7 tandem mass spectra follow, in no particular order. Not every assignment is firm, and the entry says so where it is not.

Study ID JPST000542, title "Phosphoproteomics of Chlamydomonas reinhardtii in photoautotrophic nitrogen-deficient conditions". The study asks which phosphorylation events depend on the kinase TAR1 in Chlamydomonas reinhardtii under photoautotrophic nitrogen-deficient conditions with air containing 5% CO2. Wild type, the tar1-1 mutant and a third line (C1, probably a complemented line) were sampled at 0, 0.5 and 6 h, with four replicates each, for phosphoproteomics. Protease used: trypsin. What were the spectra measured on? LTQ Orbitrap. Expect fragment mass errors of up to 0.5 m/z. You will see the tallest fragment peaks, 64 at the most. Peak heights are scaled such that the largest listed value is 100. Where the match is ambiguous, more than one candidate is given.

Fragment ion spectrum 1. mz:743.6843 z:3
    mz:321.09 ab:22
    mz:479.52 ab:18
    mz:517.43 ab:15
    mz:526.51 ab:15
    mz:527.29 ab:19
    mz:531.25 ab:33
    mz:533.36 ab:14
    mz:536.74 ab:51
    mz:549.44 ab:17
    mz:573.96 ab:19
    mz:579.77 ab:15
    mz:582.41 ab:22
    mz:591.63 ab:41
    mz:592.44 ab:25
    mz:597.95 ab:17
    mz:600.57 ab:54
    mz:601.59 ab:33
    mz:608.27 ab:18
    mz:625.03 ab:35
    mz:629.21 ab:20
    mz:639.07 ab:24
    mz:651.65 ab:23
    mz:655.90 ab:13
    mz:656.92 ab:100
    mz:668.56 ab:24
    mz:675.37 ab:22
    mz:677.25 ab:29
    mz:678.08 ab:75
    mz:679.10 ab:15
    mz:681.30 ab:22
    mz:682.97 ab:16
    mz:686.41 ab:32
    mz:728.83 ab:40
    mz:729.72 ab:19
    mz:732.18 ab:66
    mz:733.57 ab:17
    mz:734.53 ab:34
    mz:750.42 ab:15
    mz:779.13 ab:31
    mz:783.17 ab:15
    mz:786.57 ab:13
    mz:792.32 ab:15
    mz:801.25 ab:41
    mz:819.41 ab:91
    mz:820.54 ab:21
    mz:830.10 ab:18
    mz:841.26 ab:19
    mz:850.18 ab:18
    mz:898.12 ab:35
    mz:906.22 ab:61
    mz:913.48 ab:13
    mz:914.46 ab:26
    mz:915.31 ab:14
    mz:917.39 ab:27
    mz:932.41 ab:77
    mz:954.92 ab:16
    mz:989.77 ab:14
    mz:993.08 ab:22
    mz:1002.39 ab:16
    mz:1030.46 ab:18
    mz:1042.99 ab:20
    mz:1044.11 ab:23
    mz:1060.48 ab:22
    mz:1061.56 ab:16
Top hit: GSDRDKPTTLQLSGGS(+79.97)IDSSK, probability 0.80; or GSDRDKPTTLQLSGGSIDSS(+79.97)K, probability 0.05; or GSDRDKPTTLQLSGGSIDS(+79.97)SK, probability 0.05
The site of the modification is ambiguous.
Peak assignments for the first candidate: {"321.09": "y(3)+", "549.44": "y(5)+", "917.39": "y(9)+", "1030.46": "y(10)+", "579.77": "y(11)++", "850.18": "y(16)++", "1042.99": "y(19)++", "531.25": "b(5)+", "536.74": "b(10)++", "600.57": "b(11)++", "656.92": "b(12)++", "728.83": "b(14)++", "954.92": "b(18)++", "675.37": "y(7)-H3PO4+", "819.41": "y(9)-H3PO4+", "1060.48": "y(11)-H3PO4+", "906.22": "b(18)-H3PO4++", "993.08": "b(20)-H3PO4++", "820.54": "y(9)-H3PO4+ isotope", "1061.56": "y(11)-H3PO4+ isotope"}

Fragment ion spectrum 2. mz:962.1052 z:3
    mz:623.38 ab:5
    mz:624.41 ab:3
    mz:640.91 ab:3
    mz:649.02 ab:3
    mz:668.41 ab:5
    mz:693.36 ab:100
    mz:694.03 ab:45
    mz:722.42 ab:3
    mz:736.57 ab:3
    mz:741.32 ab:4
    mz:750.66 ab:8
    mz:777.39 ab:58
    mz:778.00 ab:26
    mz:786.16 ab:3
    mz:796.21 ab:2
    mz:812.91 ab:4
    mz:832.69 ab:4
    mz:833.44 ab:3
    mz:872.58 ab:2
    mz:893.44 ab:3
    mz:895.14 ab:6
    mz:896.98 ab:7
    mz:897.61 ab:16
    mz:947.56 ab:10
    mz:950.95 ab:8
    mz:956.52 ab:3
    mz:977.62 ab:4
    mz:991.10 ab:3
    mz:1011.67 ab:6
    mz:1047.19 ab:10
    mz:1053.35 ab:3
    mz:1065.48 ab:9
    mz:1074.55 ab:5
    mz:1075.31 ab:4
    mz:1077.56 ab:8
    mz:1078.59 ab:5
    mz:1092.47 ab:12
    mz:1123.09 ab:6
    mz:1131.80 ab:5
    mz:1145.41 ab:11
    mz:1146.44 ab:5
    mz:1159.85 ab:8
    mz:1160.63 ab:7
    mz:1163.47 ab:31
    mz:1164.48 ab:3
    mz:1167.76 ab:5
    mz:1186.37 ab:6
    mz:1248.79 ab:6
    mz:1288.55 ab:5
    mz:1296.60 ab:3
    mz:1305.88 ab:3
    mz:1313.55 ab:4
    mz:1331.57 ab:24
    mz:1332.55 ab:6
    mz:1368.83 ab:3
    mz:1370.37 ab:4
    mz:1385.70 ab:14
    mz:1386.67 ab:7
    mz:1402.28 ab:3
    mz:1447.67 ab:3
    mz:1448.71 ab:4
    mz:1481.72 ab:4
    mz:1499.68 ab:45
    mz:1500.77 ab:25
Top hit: EGT(+79.97)PTPEAQTAPAPAPPNPDLEAYNQK, probability 0.50; or EGTPT(+79.97)PEAQTAPAPAPPNPDLEAYNQK, probability 0.40
The site of the modification is ambiguous.
Peak assignments for the first candidate: {"623.38": "y(5)+", "1077.56": "y(9)+", "1288.55": "y(11)+", "1385.70": "y(12)+", "693.36": "y(12)++", "777.39": "y(14)++", "812.91": "y(15)++", "896.98": "y(17)++", "947.56": "y(18)++", "1011.67": "y(19)++", "1047.19": "y(20)++", "1159.85": "y(22)++", "1092.47": "b(10)+", "1163.47": "b(11)+", "1331.57": "b(13)+", "1499.68": "b(15)+", "893.44": "b(9)-H3PO4+", "1065.48": "b(11)-H3PO4+", "1145.41": "b(11)-H2O+", "1313.55": "b(13)-H2O+", "1078.59": "y(9)+ isotope", "1164.48": "b(11)+ isotope", "1332.55": "b(13)+ isotope", "1386.67": "y(12)+ isotope", "1500.77": "b(15)+ isotope"}

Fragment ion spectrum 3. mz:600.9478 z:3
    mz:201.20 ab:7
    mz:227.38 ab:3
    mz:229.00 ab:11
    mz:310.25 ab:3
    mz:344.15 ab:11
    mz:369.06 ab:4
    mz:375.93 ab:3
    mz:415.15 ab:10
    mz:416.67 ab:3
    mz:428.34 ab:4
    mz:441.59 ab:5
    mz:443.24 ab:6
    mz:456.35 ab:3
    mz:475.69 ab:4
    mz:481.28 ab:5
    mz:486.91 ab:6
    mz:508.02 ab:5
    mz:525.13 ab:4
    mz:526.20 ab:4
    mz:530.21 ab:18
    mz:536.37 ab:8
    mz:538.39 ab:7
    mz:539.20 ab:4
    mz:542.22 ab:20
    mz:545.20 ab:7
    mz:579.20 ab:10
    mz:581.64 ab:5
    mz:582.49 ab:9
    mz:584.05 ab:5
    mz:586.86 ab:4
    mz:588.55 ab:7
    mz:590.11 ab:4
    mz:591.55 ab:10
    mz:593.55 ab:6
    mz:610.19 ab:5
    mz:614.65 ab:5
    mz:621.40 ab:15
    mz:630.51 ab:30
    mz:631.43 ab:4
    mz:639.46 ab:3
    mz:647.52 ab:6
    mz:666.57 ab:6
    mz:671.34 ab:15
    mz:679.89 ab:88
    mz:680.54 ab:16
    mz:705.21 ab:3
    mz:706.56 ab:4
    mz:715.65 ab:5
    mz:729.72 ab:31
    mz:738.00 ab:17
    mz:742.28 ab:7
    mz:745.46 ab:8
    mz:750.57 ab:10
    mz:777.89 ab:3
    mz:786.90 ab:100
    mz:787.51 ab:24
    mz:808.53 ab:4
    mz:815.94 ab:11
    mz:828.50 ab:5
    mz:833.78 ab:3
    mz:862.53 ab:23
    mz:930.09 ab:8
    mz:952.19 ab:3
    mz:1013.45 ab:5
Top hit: DLDVVEAKT(+79.97)PEDVYK, probability 0.99
Peak assignments: {"310.25": "y(2)+", "750.57": "y(6)+", "530.21": "y(8)++", "679.89": "y(11)++", "729.72": "y(12)++", "786.90": "y(13)++", "229.00": "b(2)+", "344.15": "b(3)+", "443.24": "b(4)+", "542.22": "b(5)+", "671.34": "b(6)+", "742.28": "b(7)+", "639.46": "b(11)++", "621.40": "y(10)-H2O++", "201.20": "a(2)+", "415.15": "a(4)+ or y(10)-NH3+++", "630.51": "y(10)++ or b(11)-H2O++", "738.00": "y(13)-H3PO4++ or b(13)-NH3++"}

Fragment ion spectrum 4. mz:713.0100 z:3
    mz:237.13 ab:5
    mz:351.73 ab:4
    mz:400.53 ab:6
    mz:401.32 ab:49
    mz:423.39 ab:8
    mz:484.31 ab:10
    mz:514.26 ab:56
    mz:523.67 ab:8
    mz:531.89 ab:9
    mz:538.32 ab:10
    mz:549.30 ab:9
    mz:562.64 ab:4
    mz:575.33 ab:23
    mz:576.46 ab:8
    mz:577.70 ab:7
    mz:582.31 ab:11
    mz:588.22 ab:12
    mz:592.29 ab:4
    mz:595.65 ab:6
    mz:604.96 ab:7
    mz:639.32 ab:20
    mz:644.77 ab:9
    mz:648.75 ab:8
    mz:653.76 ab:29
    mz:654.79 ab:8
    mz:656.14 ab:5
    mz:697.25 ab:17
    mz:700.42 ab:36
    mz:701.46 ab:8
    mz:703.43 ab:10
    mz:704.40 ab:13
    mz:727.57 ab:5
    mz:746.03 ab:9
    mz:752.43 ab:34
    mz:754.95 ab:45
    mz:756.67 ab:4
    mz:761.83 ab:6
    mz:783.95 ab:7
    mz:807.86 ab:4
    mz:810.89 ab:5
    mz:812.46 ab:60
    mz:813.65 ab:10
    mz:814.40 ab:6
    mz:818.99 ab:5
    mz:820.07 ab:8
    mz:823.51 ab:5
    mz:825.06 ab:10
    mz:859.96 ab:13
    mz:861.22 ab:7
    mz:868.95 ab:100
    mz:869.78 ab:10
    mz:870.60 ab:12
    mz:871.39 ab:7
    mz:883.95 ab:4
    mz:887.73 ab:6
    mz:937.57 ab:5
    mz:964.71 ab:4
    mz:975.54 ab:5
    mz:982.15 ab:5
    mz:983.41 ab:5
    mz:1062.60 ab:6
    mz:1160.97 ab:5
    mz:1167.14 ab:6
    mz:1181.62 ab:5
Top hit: SSS(+79.97)EERDLLGLGLADLPER, probability 0.45; or SS(+79.97)SEERDLLGLGLADLPER, probability 0.35; or S(+79.97)SSEERDLLGLGLADLPER, probability 0.20
The site of the modification is ambiguous.
Peak assignments for the first candidate: {"401.32": "y(3)+", "514.26": "y(4)+", "700.42": "y(6)+", "870.60": "y(8)+", "549.30": "b(9)++", "754.95": "b(14)++", "812.46": "b(15)++", "868.95": "b(16)++", "825.06": "y(15)-H2O++", "582.31": "b(5)-H2O+", "746.03": "b(14)-H2O++", "820.07": "b(16)-H3PO4++", "859.96": "b(16)-H2O++", "701.46": "y(6)+ isotope"}

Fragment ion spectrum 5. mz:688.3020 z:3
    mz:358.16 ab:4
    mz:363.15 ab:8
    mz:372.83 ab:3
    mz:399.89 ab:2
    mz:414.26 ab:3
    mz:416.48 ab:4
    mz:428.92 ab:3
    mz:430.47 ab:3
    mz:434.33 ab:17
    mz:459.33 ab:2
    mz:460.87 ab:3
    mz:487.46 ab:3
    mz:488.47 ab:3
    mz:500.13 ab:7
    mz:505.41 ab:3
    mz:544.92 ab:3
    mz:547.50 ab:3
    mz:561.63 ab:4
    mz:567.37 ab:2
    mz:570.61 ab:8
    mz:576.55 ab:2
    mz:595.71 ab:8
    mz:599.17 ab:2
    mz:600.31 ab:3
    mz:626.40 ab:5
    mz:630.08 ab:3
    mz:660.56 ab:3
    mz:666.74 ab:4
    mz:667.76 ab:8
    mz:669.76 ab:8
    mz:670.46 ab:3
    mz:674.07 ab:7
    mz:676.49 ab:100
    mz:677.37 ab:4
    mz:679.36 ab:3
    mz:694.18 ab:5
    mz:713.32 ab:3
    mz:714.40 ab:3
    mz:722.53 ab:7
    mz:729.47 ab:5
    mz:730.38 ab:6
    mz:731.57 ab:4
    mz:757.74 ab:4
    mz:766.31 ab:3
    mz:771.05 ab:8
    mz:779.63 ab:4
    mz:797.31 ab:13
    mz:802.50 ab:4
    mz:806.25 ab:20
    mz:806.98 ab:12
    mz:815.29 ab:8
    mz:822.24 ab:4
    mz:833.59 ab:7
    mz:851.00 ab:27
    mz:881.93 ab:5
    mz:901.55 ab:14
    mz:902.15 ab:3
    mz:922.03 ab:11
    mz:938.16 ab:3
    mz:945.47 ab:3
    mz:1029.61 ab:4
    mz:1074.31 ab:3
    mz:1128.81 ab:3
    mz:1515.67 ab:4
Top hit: SDTGS(+79.97)TTDLASQAAATAATSR, probability 0.30; or SDT(+79.97)GSTTDLASQAAATAATSR, probability 0.20; or SDTGSTT(+79.97)DLASQAAATAATSR, probability 0.10; or S(+79.97)DTGSTTDLASQAAATAATSR, probability 0.10; or none of these, probability 0.30
The site of the modification is ambiguous.
Peak assignments for the first candidate: {"363.15": "y(3)+", "434.33": "y(4)+", "505.41": "y(5)+", "667.76": "y(14)++", "1029.61": "b(10)+", "729.47": "b(15)++", "851.00": "b(18)++", "901.55": "b(19)++", "922.03": "y(19)-H2O++", "806.25": "b(17)-H2O++"}

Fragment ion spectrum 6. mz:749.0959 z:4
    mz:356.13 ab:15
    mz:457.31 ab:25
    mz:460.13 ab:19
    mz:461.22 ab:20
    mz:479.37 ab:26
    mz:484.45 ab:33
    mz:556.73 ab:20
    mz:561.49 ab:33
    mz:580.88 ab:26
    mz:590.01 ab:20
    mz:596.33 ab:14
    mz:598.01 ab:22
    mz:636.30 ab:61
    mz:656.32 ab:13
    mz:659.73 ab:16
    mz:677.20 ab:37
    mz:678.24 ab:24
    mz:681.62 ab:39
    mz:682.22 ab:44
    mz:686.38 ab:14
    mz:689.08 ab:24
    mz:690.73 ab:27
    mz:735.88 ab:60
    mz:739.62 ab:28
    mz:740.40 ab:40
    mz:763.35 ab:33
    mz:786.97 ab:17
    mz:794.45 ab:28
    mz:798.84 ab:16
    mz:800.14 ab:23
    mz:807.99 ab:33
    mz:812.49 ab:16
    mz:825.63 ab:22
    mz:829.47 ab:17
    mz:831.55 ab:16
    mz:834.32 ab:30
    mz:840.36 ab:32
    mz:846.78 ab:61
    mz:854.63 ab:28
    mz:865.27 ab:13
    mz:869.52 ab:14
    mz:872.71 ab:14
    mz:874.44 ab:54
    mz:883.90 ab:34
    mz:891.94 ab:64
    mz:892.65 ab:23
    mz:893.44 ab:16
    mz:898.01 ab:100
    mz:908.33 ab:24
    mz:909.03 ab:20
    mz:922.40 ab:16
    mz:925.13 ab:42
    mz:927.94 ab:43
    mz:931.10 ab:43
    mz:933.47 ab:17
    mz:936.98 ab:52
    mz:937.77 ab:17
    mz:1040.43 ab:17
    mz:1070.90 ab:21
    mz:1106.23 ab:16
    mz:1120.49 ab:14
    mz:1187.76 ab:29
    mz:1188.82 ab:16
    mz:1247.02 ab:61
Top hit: GQVATPAAGTPAVGGT(+79.97)PQPGSEEGSPQPPDR, probability 0.60; or GQVATPAAGTPAVGGTPQPGSEEGS(+79.97)PQPPDR, probability 0.15; or GQVATPAAGT(+79.97)PAVGGTPQPGSEEGSPQPPDR, probability 0.05; or none of these, probability 0.20
The site of the modification is ambiguous.
Peak assignments for the first candidate: {"484.45": "y(4)+", "908.33": "y(17)++", "936.98": "y(18)++", "356.13": "b(4)+", "457.31": "b(5)+", "854.63": "b(10)+", "812.49": "b(18)-H2O++", "1070.90": "b(23)++ or y(21)++"}

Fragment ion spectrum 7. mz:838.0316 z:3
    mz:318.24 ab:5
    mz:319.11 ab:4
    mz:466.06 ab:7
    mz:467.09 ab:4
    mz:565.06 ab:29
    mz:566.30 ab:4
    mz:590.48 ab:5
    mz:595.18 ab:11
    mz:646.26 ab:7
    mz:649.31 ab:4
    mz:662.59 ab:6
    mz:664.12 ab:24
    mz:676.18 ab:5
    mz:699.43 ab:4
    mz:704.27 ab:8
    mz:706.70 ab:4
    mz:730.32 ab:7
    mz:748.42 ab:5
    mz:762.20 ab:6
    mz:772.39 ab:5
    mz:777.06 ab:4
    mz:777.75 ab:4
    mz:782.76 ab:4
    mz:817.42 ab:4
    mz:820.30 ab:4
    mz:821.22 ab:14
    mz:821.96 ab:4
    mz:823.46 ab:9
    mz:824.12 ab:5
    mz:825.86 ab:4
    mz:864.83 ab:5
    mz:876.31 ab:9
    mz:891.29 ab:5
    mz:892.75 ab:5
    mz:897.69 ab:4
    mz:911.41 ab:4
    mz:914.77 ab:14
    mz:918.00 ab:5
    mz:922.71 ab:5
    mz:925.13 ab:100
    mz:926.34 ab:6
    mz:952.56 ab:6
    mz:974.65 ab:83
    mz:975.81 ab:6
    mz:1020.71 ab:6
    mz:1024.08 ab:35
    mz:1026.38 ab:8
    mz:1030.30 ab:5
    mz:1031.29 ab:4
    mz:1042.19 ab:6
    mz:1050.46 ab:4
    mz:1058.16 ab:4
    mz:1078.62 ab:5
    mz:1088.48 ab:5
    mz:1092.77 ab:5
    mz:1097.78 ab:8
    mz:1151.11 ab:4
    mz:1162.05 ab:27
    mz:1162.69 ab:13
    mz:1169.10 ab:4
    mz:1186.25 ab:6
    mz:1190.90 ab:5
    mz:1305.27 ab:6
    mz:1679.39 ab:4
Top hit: (+42.01)-M(+15.99)EFVVPEPEVSALS(+79.97)EPEGEGNK, probability 0.85; or none of these, probability 0.15
Peak assignments: {"318.24": "y(3)+", "730.32": "y(7)+", "1026.38": "y(9)+", "649.31": "y(12)++", "876.31": "y(16)++", "925.13": "y(17)++", "974.65": "y(18)++", "1024.08": "y(19)++", "1162.05": "y(21)++", "466.06": "b(3)+", "565.06": "b(4)+", "664.12": "b(5)+", "646.26": "b(5)-H2O+", "891.29": "b(16)-H3PO4++"}